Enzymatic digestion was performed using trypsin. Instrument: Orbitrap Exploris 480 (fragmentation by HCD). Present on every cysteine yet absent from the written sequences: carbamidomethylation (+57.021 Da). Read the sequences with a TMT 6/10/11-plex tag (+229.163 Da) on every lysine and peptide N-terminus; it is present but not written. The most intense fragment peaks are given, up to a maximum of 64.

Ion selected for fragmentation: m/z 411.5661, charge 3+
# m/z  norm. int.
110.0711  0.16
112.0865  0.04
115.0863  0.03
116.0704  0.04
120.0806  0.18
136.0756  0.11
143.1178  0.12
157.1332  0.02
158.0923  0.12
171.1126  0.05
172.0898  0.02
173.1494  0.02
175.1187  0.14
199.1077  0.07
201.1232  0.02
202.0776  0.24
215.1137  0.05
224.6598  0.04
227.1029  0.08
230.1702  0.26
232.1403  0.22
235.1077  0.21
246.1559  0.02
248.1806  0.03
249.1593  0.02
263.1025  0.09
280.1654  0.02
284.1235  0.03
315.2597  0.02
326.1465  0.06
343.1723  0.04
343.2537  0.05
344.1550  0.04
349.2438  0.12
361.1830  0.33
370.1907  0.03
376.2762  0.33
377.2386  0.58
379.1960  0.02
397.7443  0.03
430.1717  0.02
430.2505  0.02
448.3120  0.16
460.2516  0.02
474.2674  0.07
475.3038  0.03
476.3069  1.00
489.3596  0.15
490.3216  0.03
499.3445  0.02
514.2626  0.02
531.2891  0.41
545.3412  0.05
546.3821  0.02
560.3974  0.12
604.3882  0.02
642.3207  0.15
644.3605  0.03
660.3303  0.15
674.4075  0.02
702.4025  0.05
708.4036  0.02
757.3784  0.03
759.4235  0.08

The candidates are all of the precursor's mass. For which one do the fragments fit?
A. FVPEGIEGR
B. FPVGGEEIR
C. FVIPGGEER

(A)
Per candidate, the matched b and y ions number 12 for A, 3 for B and 5 for C.

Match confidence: 0.99
Peak identities: imm(R-NH3) (112.0865), imm(F) (120.0806), GI-CO internal (143.1178), y1-NH3 (158.0923), GI internal (171.1126), y3-H2O++ (172.0898), y1 (175.1187), PE-CO internal (199.1077), y2-NH3 (215.1137), PE internal (227.1029), whole tag (230.1702), y2 (232.1403), PEG internal (284.1235), y3-H2O (343.1723), y3-NH3 (344.1550), a1 (349.2438), y3 (361.1830), y7-H2O++ (370.1907), b1 (377.2386), y7++ (379.1960), a2 (448.3120), y4 (474.2674), b2 (476.3069), y5-NH3 (514.2626), y5 (531.2891), y6-H2O (642.3207), y6 (660.3303), a4 (674.4075), b4 (702.4025), y7 (757.3784), b5 (759.4235)